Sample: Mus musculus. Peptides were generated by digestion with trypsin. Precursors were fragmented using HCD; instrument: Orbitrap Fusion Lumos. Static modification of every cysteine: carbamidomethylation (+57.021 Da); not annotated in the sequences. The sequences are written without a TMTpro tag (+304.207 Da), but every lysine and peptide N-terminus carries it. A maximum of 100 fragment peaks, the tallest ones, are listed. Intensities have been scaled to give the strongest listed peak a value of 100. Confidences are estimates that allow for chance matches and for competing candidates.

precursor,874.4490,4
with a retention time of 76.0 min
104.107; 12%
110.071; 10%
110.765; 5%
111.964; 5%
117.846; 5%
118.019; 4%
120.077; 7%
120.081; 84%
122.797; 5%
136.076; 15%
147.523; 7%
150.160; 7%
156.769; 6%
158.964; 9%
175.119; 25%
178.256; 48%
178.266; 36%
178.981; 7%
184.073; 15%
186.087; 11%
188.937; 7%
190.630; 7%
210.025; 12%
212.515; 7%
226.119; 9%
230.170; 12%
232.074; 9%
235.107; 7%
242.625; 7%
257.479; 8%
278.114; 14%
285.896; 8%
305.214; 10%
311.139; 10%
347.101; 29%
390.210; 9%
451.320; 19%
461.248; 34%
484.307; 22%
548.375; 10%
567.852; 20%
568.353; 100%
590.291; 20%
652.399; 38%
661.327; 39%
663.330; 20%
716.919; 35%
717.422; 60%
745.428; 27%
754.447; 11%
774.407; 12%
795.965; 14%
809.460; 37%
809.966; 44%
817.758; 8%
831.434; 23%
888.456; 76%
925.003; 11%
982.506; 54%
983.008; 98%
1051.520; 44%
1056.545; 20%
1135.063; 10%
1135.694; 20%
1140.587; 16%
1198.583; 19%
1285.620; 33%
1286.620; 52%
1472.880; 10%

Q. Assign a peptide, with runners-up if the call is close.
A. {"EKTPAPAEGQCADFVSFYGGLAEASQR": 0.99}

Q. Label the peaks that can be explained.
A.
120.081,immonium F
136.076,immonium Y
175.119,y1
186.087,int(GQ)
232.074,int(CA)
235.107,int(SF)
278.114,int(YGG)
305.214,intact tag
311.139,int(FY)
347.101,int(CAD)
390.210,y3
461.248,y4
484.307,b3 2+
568.353,b5 2+
590.291,y5
652.399,b7 2+
661.327,y6
716.919,b8 2+
717.422,b8 2+ isotope
745.428,b9 2+
774.407,y7
809.460,b10 2+
809.966,b10 2+ isotope
831.434,y8
888.456,y9
925.003,b12 2+
982.506,b13 2+
983.008,b13 2+ isotope
1051.520,y10
1135.694,b5
1140.587,b16-NH3 2+
1198.583,y11
1285.620,y12

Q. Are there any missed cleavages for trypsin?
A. After K2; 1 in total.

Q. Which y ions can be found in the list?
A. y1, y3, y4, y5, y6, y7, y8, y9, y10, y11 and y12.